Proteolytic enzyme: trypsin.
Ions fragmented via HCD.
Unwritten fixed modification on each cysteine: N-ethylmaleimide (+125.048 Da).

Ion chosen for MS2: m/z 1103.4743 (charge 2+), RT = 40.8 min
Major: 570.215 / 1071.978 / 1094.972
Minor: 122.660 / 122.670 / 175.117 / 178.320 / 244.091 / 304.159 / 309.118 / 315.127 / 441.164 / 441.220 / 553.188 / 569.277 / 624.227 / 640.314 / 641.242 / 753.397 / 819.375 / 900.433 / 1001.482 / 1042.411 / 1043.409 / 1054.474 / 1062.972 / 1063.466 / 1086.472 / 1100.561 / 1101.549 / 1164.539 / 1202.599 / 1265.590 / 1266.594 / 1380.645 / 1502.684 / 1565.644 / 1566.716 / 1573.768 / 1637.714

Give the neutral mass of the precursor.
The neutral mass is 2204.934 Da, from (m/z − 1.00728) × 2.

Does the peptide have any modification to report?
Yes, it has cyclisation to pyroglutamate on the N-terminus and oxidation on M13.

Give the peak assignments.
175.117 (y1 +R), 304.159 (y2 +E), 441.220 (y3 +H), 569.277 (y4 +Q), 640.314 (y5 +A), 753.397 (y6 +L), 900.433 (y7 +M(ox)), 1001.482 (y8 +T), 1164.539 (y9 +Y), 1265.590 (y10 +T), 570.215 (b5), 641.242 (b6 +A), 1042.411 (b10), 309.118 (b3-H2O), 553.188 (b5-NH3), 624.227 (b6-NH3), 1094.972 (p-NH3++), 244.091 (internal-NE), 315.127 (internal-NEA), 1043.409 (b10 isotope), 1266.594 (y10 isotope)

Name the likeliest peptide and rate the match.
(pyro)-QSQNEAGENTYTM(ox)LAQHER (99%)

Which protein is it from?
RHTO0S06e07712g1_1 (RHTO0S_06e07712g, A0A061AXG4, Rhodotorula toruloides), residues 108 to 126; it is shared, with other genes numbering 1.

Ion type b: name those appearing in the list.
b5, b6 and b10.

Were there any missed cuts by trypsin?
There are none.